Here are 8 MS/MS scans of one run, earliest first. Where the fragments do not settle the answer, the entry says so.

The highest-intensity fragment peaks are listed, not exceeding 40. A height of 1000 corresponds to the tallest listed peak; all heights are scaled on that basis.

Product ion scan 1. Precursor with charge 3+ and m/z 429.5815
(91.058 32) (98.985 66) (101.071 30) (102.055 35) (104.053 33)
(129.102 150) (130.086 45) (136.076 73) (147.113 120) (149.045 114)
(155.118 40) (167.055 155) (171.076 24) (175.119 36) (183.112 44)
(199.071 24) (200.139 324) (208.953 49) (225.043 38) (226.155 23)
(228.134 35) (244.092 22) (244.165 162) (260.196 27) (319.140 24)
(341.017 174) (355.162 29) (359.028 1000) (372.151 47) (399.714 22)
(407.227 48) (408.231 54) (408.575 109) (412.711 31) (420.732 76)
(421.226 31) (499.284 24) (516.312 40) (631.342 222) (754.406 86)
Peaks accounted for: -
Hits: no peptide assigned

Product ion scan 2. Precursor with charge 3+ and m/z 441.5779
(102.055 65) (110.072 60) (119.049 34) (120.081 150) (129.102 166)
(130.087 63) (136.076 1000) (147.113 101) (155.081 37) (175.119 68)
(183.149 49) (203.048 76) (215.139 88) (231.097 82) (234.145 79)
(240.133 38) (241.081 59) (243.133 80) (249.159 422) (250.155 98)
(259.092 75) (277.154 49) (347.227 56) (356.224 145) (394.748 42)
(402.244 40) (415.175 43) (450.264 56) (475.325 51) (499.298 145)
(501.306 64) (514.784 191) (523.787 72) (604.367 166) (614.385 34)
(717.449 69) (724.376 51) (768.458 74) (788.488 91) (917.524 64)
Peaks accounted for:
| m/z | ion |
|---|---|
| 102.06 | E immonium |
| 129.10 | y1-H2O |
| 130.09 | y1-NH3 |
| 136.08 | Y immonium |
| 147.11 | y1 |
| 215.14 | IE-CO internal |
| 231.10 | EE-CO internal |
| 234.15 | y2 |
| 241.08 | EE-H2O internal |
| 243.13 | IE internal |
| 249.16 | a2 |
| 259.09 | EE internal |
| 277.15 | b2 |
| 347.23 | y3 |
| 394.75 | y7++ |
| 450.26 | y8-H2O++ |
| 475.33 | y4 |
| 514.78 | y9-H2O++ |
| 523.79 | y9++ |
| 604.37 | y5 |
| 717.45 | y6 |
| 788.49 | y7 |
| 917.52 | y8 |
Hits:
- YIEEAIEKLSK - 0.99

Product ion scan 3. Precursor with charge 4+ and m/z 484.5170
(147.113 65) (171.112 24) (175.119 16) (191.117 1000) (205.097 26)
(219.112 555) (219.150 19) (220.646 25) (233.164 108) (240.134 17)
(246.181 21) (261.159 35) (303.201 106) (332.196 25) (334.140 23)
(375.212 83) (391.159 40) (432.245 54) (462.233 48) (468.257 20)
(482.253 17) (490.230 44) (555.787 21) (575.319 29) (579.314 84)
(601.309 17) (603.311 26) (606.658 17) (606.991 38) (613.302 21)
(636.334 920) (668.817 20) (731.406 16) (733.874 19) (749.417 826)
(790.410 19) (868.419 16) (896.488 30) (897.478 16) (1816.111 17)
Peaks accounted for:
| m/z | ion |
|---|---|
| 147.11 | y1 |
| 261.16 | y2 |
| 482.25 | y8++ |
| 555.79 | y9++ |
| 613.30 | y10++ |
| 668.82 | y11-NH3++ |
| 733.87 | y12++ |
| 790.41 | y13++ |
Hits:
- VQKLLQDFFNGRDLNK - 0.90
Probably mixed in: AFIGFEGVK [z=2] - b2 219.11, y2 246.18, y3 303.20, b3 332.20, y4 432.25, y5 579.31, y6 636.33, y7 749.42, y8 896.49

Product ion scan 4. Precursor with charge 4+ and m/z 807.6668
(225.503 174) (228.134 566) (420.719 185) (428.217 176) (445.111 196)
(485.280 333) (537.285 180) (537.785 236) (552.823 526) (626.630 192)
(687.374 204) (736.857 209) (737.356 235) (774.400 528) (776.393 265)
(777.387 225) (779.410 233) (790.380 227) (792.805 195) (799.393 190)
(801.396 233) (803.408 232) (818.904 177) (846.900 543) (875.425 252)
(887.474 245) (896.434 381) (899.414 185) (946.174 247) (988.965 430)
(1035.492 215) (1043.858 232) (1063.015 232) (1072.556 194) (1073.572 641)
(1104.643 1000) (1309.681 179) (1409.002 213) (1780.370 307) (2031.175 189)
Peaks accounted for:
| m/z | ion |
|---|---|
| 228.13 | b3 |
| 552.82 | y10++ |
| 736.86 | b15++ |
| 737.36 | b15++ M+1 |
| 803.41 | precursor-NH3++++ |
| 846.90 | b17++ |
| 875.43 | b9-H2O |
| 896.43 | b18++ |
| 988.97 | b20++ |
| 1104.64 | y10 |
Hits:
- VGAVDADKHHSLGGQYGVQGFPTIKIFGSNK - 0.60

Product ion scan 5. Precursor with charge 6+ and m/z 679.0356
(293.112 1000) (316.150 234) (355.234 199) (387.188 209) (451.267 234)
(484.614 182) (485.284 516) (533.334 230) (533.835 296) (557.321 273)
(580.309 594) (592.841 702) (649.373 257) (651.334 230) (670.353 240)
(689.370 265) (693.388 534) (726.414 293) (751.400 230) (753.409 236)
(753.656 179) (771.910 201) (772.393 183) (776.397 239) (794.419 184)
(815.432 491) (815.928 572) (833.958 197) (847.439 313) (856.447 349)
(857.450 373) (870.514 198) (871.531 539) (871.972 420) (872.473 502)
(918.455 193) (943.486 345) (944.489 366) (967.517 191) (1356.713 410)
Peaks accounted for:
| m/z | ion |
|---|---|
| 355.23 | b4 |
| 484.61 | y13+++ |
| 557.32 | y9++ |
| 592.84 | y10++ |
| 649.37 | y11++ |
| 726.41 | y13++ |
| 833.96 | y15++ |
| 856.45 | b8 |
| 857.45 | b8 M+1 |
Hits:
- ALAVWSLDWQQALQVRGTHELTNPGIAEVTIRPDRK - 0.60

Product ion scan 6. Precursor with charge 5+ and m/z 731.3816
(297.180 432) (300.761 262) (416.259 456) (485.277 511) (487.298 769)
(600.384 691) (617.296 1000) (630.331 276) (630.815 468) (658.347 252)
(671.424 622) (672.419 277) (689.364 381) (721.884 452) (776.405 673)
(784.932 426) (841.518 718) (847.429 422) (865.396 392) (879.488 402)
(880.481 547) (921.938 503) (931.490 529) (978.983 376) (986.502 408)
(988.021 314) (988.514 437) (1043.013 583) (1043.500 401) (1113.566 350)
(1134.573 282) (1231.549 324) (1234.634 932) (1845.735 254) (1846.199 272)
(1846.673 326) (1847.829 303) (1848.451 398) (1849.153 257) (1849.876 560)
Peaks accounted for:
| m/z | ion |
|---|---|
| 416.26 | y4 |
| 487.30 | y5 |
| 600.38 | y6 |
| 671.42 | y7 |
| 784.93 | y17++ |
| 841.52 | y9 |
| 865.40 | b16++ |
| 879.49 | y27+++ |
| 921.94 | b17++ |
| 1043.01 | b19++ |
| 1231.55 | b11 |
Hits:
- MIEDAERDGTLKPGDTIIEPTSGNTGIGLALAAAVR - 0.90

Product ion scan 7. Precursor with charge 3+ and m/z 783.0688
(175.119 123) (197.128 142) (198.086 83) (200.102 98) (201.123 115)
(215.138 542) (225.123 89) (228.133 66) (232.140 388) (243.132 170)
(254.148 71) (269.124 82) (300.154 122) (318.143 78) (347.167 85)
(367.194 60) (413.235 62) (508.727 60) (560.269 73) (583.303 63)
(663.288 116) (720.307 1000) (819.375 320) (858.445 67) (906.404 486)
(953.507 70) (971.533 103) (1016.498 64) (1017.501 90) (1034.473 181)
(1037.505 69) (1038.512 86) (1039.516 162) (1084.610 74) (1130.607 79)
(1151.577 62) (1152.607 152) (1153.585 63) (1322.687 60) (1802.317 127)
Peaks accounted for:
| m/z | ion |
|---|---|
| 175.12 | y1 |
| 200.10 | AQ internal |
| 201.12 | LS internal |
| 215.14 | a2 |
| 225.12 | b2-H2O |
| 232.14 | y2 |
| 243.13 | b2 |
| 347.17 | y3 |
| 508.73 | y10-H2O++ |
| 560.27 | y5 |
| 583.30 | b6-H2O |
| 663.29 | y6 |
| 720.31 | y7 |
| 819.38 | y8 |
| 858.45 | b8 |
| 906.40 | y9 |
| 971.53 | b9 |
| 1034.47 | y10 |
| 1084.61 | b10 |
Hits:
- ELSGTIKEILGTAQSVGCNVDGR - 0.99
Probably mixed in: EIGLLADEIEIYGK [z=2] - b3 300.15, y3 367.19, b4 413.24, y9 1037.51

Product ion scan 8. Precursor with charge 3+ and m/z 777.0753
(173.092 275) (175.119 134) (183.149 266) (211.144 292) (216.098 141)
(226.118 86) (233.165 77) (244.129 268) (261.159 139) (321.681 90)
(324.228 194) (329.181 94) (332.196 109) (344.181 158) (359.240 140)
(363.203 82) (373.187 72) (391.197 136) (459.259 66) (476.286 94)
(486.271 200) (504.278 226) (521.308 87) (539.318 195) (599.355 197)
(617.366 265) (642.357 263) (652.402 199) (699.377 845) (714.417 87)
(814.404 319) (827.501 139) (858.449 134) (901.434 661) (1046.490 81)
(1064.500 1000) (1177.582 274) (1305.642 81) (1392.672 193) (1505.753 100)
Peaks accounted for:
| m/z | ion |
|---|---|
| 175.12 | y1 |
| 233.17 | a2 |
| 244.13 | y4-NH3++ |
| 261.16 | b2 |
| 373.19 | y3-H2O |
| 391.20 | y3 |
| 486.27 | y4-H2O |
| 504.28 | y4 |
| 714.42 | y6 |
| 827.50 | y7 |
Hits:
- LFPNCVPSFGFRHLLPLTDR - 0.70

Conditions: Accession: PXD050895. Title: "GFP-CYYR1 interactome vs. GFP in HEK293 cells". The sample under study is from Homo sapiens. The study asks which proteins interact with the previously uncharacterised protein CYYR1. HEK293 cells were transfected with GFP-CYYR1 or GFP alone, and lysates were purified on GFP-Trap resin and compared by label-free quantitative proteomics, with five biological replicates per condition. Recorded for this sample: strain: HEK293; material: cell lysate; extract: GFP-Trap affinity pull-down. Enzyme used for proteolysis: trypsin. Fragmentation was carried out by HCD, with Q Exactive HF-X as the instrument.